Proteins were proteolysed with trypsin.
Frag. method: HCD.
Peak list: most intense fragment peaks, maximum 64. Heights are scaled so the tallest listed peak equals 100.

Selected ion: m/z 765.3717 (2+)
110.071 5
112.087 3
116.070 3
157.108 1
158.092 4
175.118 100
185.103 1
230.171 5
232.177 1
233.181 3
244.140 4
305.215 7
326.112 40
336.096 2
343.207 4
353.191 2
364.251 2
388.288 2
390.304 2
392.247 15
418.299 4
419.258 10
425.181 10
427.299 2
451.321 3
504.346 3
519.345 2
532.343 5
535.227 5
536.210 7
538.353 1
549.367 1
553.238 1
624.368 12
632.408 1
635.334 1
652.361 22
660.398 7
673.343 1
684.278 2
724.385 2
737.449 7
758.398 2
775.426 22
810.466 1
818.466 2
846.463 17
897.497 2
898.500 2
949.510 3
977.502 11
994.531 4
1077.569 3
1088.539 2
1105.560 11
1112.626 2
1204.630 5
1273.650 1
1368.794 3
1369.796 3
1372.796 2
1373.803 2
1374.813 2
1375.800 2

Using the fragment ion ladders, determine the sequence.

Neutral mass 1528.729 Da (precursor m/z 765.3717, 2+).

From a start of water plus a proton (19.018), the y ions read from the C-terminal end:
y1 175.118: +156.100 = R
y2 326.112: +150.994 = C(+47.98)
y3 425.181: +99.069 = V
y4 553.238: +128.057 = Q
y5 684.278: +131.040 = M
Intact peptide (MH+) less the final y ion: 845.46 = a gap (residues unknown)

The b ions, taken from the N-terminus, build up from a proton (1.007):
b1 419.258: +418.251 = N with the terminal +304.21
b2 532.343: +113.085 = L/I
b3 660.398: +128.055 = Q
b4 775.426: +115.028 = D
b5 846.463: +71.037 = A
b6 977.502: +131.039 = M
b7 1105.560: +128.058 = Q
b8 1204.630: +99.070 = V
Going from the last b ion to the whole peptide (MH+ minus water): 307.10 = a gap that may be C(+57.02) + F (this step gives no order)

Record: peptide (tmtpro)-NLQDAMQVC(triox)R, matched; mass 1528.730 Da, calculated. The mass differences alone cannot distinguish L from I.

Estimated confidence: 0.90
Annotation: 112.087 [immonium R-NH3] | 157.108 [y1-H2O] | 158.092 [y1-NH3] | 175.118 [y1] | 305.215 [intact tag] | 326.112 [y2] | 419.258 [b1] | 425.181 [y3] | 504.346 [a2] | 532.343 [b2] | 535.227 [y4-H2O] | 536.210 [y4-NH3] | 553.238 [y4] | 632.408 [a3] | 660.398 [b3] | 684.278 [y5] | 758.398 [b4-NH3] | 775.426 [b4] | 818.466 [a5] | 846.463 [b5] | 949.510 [a6] | 977.502 [b6] | 1077.569 [a7] | 1088.539 [b7-NH3] | 1105.560 [b7] | 1204.630 [b8]